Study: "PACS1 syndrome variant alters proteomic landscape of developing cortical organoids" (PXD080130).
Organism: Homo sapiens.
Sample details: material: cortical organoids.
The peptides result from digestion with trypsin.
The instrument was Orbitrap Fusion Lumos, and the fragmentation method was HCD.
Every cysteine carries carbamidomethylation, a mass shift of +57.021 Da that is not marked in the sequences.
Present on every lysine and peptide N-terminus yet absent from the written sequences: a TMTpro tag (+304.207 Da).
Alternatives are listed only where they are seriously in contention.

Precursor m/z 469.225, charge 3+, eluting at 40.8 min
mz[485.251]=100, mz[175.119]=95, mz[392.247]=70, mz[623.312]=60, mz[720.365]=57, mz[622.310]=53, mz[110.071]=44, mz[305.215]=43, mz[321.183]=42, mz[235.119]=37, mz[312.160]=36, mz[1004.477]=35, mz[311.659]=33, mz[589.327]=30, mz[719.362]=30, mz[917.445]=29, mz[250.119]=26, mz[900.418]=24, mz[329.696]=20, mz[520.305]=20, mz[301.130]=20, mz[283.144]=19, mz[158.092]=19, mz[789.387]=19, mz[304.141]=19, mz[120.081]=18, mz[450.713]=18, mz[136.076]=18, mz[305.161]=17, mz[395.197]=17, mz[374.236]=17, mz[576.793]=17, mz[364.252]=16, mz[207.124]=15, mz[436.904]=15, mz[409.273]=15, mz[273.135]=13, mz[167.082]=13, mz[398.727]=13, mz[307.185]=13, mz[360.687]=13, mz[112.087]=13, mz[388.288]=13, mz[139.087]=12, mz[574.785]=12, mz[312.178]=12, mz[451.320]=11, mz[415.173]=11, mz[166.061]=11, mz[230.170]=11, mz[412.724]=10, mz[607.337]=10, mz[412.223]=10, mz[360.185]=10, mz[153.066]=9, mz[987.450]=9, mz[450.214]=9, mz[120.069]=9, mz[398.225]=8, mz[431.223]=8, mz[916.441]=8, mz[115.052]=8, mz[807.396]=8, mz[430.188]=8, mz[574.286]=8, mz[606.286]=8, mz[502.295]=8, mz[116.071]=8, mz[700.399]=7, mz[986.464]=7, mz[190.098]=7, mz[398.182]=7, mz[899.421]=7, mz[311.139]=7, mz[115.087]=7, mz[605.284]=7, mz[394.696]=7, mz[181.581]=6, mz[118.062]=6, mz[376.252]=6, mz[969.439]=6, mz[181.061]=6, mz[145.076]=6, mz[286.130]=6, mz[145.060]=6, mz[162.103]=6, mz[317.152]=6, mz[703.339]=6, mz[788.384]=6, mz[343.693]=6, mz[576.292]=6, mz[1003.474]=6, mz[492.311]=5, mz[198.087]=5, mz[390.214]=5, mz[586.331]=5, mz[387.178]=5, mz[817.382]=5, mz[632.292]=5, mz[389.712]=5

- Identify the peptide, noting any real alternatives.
  SQS(ph)PHYFR (99%)

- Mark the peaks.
  immonium H at 110.07; immonium R-NH3 at 112.09; immonium F at 120.08; immonium Y at 136.08; y1-NH3 at 158.09; y1 at 175.12; y2-NH3 at 305.16; cleaved tag at 305.22; y4++ at 311.66; y5++ at 360.19; a1 at 364.25; b1 at 392.25; y6-H3PO4++ at 394.70; int(PHY) at 398.18; b5-H3PO4++ at 412.22; b5-H3PO4++ 13C at 412.72; y3 at 485.25; a2 at 492.31; b2-H2O at 502.30; b2 at 520.31; b3-H3PO4 at 589.33; y4-NH3 at 605.28; y4 at 622.31; y5 at 719.36; y6-H3PO4 at 788.38; y7-H3PO4 at 916.44

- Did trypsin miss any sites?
  It has none.

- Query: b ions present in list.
  b1 and b2.

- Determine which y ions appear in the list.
  y1, y3, y4 and y5.

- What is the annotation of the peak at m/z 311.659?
  m/z 311.659 is identified as y4++, representing the last 4 residues (HYFR), charge 2+.